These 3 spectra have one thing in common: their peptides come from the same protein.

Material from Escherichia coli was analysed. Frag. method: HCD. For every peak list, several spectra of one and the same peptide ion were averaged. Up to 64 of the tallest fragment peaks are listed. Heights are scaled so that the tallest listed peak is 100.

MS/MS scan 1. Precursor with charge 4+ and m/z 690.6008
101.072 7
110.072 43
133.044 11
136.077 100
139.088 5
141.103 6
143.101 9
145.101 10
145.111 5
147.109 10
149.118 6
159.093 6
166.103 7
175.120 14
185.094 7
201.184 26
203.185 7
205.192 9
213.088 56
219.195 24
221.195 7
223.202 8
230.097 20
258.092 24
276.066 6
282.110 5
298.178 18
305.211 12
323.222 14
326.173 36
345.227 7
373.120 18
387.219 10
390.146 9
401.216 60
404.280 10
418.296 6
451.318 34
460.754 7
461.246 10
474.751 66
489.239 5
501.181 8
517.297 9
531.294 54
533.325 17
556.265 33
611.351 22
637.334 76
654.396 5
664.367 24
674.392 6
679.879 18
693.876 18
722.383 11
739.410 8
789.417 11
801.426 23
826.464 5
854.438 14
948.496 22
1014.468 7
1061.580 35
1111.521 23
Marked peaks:
y1 +K[+304.2054] 451.318
y2 +C[+57.0215] 611.351
y3 +Q 739.410
y4 +D 854.438
y5 +C[+57.0215] 1014.468
y6 +P 1111.521
y6++ 556.265
b1 +[+304.2054]-V 404.280
b2 +E 533.325
b3 +M 664.367
b4 +H 801.426
b4++ 401.216
b5 +F 948.496
b5++ 474.751
b6 +L 1061.580
b6++ 531.294
b8++ +PD 637.334
b9++ +I 693.876
y3-NH3 722.383
PD-CO internal 185.094
PD internal 213.088
PC[+57.0215]-CO internal 230.097
PC[+57.0215] internal 258.092
C[+57.0215]D internal 276.066
LPD internal 326.173
PC[+57.0215]D internal 373.120
PDIY internal 489.239
PC[+57.0215]DQ internal 501.181
immonium Q 101.072
immonium H 110.072
immonium C(cam) 133.044
immonium Y 136.077
intact tag 305.211
First choice: [+304.2054]-VEMHFLPDIYVPC[+57.0215]DQC[+57.0215]K[+304.2054]
Confidence: 99%

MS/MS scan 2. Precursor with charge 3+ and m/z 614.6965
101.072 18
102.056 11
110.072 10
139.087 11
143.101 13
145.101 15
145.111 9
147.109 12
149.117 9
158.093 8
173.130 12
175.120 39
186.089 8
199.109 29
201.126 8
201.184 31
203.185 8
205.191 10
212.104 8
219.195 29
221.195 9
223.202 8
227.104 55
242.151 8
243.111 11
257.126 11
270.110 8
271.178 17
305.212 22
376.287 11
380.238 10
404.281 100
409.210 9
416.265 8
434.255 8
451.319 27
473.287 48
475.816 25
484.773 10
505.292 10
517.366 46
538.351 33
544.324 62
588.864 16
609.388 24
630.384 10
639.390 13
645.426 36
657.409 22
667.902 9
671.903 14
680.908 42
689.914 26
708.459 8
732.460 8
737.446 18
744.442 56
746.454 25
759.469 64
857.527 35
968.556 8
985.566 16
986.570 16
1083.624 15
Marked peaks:
y1 +R 175.120
y4 +GAI 416.265
y5 +G 473.287
y6 +A 544.324
y7 +L 657.409
y8 +S 744.442
y9 +L 857.527
y10 +E 986.570
y11 +P 1083.624
b1 +[+304.2054]-V 404.281
b2 +I 517.366
b3 +Q 645.426
b4 +N 759.469
b6 +PE 985.566
y1-NH3 158.093
y2-NH3 271.178
a1 376.287
LS-CO internal 173.130
AGG internal 186.089
PE-CO internal 199.109
LS internal 201.126
NP internal 212.104
PE internal 227.104
IQ internal 242.151
QN internal 243.111
AGGA internal 257.126
immonium Q 101.072
immonium E 102.056
intact tag 305.212
First choice: [+304.2054]-VIQNPELSLAGGAIR
Confidence: 99%

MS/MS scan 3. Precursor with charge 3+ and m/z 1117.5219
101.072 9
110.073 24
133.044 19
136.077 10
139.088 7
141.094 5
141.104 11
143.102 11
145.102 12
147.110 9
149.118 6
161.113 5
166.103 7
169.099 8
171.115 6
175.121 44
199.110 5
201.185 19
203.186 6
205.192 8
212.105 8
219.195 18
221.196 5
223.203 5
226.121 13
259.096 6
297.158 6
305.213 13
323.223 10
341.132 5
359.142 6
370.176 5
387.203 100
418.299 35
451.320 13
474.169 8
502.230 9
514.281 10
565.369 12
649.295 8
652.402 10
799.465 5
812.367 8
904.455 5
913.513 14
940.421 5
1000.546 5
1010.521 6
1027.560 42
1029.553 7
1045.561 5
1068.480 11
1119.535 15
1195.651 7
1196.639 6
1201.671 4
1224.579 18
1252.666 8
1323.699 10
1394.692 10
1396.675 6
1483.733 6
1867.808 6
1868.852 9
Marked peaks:
y1 +R 175.121
y3 +PD 387.203
y4 +D 502.230
y5 +F 649.295
y6 +Y 812.367
y7 +Q 940.421
y8 +Q 1068.480
y10 +GV 1224.579
y12 +GL 1394.692
y16 1867.808
b1 +[+304.2054]-L 418.299
b2 +F 565.369
b3 +S 652.402
b4 +F 799.465
b5 +N 913.513
b6 +N 1027.560
b8 +PA 1195.651
b9 +G 1252.666
b10 +A 1323.699
b11 +C[+57.0215] 1483.733
y3-NH3 370.176
b6-NH3 1010.521
PA-CO internal 141.104
PA internal 169.099
GL internal 171.115
PT internal 199.110
NP internal 212.105
PAG internal 226.121
PAGA internal 297.158
C[+57.0215]PT-H2O internal 341.132
C[+57.0215]PT internal 359.142
PTC[+57.0215]D internal 474.169
immonium Q 101.072
immonium C(cam) 133.044
immonium Y 136.077
intact tag 305.213
b8 M+1 1196.639
First choice: [+304.2054]-LFSFNNPAGAC[+57.0215]PTC[+57.0215]DGLGVQQYFDPDR
Confidence: 99%

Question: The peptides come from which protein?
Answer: UvrABC system protein A (uvrA, P0A698).

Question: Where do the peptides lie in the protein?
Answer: LFSFNNPAGACPTCDGLGVQQYFDPDR (267-293), VIQNPELSLAGGAIR (294-308), VEMHFLPDIYVPCDQCK (751-767).

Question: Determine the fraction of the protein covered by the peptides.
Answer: Coverage = 59/940 residues = 6%.